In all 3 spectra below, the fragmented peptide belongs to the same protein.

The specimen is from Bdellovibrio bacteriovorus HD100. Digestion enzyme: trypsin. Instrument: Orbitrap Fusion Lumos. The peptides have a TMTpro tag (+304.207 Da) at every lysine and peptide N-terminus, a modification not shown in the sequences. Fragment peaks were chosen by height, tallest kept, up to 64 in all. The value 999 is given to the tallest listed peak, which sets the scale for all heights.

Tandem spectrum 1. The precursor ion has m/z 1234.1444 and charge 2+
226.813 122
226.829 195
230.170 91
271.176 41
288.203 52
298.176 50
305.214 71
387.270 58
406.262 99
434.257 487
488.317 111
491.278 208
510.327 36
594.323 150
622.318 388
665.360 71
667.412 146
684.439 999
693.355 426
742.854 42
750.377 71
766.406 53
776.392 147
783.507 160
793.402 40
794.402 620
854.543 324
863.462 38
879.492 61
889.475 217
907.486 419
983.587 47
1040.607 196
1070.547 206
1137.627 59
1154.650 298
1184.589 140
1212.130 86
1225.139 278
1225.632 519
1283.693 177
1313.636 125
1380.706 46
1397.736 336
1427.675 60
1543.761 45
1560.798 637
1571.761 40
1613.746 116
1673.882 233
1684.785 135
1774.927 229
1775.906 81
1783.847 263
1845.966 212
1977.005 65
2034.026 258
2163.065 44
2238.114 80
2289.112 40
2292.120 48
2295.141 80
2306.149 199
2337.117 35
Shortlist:
1) EGMATIYNENGEAVPVTVLR (confidence 0.99)
Assignments:
288.203 → y2
387.270 → y3
488.317 → y4
684.439 → y6
783.507 → y7
854.543 → y8
983.587 → y9
1040.607 → y10
1154.650 → y11
1283.693 → y12
1397.736 → y13
1560.798 → y14
1673.882 → y15
1774.927 → y16
1845.966 → y17
1977.005 → y18
2034.026 → y19
434.257 → b1
491.278 → b2
622.318 → b3
693.355 → b4
794.402 → b5
907.486 → b6
1070.547 → b7
1184.589 → b8
1313.636 → b9
1427.675 → b10
1613.746 → b12
1684.785 → b13
1783.847 → b14
271.176 → y2-NH3
667.412 → y6-NH3
1137.627 → y11-NH3
1380.706 → y13-NH3
1543.761 → y14-NH3
776.392 → b5-H2O
889.475 → b6-H2O
2163.065 → b18-NH3
406.262 → a1
594.323 → a3
665.360 → a4
766.406 → a5
879.492 → a6
1225.139 → precursor-H2O^2+
1225.632 → precursor-NH3^2+
298.176 → PVT internal
510.327 → PVTVL internal
305.214 → cleaved tag

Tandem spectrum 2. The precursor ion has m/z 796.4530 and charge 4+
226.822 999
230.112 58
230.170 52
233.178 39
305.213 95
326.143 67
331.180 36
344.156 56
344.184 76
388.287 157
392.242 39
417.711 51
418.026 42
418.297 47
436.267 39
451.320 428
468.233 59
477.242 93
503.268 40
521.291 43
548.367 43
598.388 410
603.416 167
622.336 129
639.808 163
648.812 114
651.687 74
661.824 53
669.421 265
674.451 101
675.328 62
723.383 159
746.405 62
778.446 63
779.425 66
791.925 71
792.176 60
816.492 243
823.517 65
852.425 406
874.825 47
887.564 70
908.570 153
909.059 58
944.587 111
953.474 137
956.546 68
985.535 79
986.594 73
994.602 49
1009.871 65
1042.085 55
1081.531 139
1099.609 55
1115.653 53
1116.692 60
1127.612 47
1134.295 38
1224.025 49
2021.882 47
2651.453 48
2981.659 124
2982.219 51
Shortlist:
1) SETTETQNTAGLKLNGLFAFK (confidence 0.99)
Assignments:
451.320 → y1
598.388 → y2
669.421 → y3
816.492 → y4
986.594 → y6
823.517 → y9^2+
908.570 → y11^2+
994.602 → y13^2+
1115.653 → y15^2+
392.242 → b1
521.291 → b2
622.336 → b3
723.383 → b4
852.425 → b5
953.474 → b6
1081.531 → b7
985.535 → b13^2+
1042.085 → b14^2+
1127.612 → b16^2+
230.112 → TQ internal
326.143 → TQN-H2O internal
344.156 → TQN internal
603.416 → GLK internal
674.451 → AGLK internal
305.213 → cleaved tag

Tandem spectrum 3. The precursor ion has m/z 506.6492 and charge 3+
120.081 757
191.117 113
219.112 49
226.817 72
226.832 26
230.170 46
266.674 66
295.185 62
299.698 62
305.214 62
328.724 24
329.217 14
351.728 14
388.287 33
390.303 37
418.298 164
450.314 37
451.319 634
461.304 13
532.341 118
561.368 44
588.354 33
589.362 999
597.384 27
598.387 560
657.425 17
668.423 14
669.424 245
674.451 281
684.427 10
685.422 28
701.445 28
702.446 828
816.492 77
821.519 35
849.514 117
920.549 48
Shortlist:
1) LNGLFAFK (confidence 0.99)
Assignments:
451.319 → y1
598.387 → y2
299.698 → y2^2+
669.424 → y3
816.492 → y4
418.298 → b1
532.341 → b2
589.362 → b3
702.446 → b4
849.514 → b5
920.549 → b6
685.422 → b4-NH3
390.303 → a1
561.368 → a3
674.451 → a4
821.519 → a5
191.117 → FA-CO internal
219.112 → FA internal
120.081 → imm(F)
305.214 → cleaved tag

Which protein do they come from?
Large ribosomal subunit protein uL3 (rplC, Q6MJ15).

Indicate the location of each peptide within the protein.
SETTETQNTAGLKLNGLFAFK (2-22), LNGLFAFK (15-22), EGMATIYNENGEAVPVTVLR (23-42).

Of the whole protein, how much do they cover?
Residue count: 41 covered of 220 total (19%).